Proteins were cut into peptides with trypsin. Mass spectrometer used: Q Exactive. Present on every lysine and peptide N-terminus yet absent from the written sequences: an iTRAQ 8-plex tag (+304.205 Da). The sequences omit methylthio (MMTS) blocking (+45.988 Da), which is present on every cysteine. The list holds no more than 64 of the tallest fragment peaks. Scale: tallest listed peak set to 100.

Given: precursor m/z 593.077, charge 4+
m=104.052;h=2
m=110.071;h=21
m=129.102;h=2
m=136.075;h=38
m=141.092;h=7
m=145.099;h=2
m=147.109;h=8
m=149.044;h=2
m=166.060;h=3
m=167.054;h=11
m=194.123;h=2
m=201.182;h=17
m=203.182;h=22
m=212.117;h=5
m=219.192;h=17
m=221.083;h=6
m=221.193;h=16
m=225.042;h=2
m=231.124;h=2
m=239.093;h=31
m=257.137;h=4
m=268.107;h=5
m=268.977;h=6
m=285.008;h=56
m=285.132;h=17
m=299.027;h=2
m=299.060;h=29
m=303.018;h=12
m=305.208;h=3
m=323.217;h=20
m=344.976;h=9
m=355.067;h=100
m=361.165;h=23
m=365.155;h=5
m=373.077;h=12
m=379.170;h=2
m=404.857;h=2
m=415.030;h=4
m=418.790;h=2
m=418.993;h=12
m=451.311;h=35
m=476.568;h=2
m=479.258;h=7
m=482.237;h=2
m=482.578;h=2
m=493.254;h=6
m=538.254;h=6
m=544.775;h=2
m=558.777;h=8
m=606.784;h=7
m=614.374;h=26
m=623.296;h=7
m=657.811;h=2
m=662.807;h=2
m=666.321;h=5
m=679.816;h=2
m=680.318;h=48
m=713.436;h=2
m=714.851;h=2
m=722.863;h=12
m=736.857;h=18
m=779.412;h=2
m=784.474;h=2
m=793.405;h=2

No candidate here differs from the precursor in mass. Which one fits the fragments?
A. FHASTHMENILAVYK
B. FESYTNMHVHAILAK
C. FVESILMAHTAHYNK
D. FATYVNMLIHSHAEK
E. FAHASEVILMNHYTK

Answer: A (FHASTHMENILAVYK).

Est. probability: 99%
Annotated peaks: 451.31 y1, 614.37 y2, 713.44 y3, 784.47 y4, 493.25 b6^2+, 558.78 b7^2+, 623.30 b8^2+, 680.32 b9^2+, 736.86 b10^2+, 793.41 b11^2+, 104.05 imm(M), 110.07 imm(H), 136.08 imm(Y), 305.21 intact tag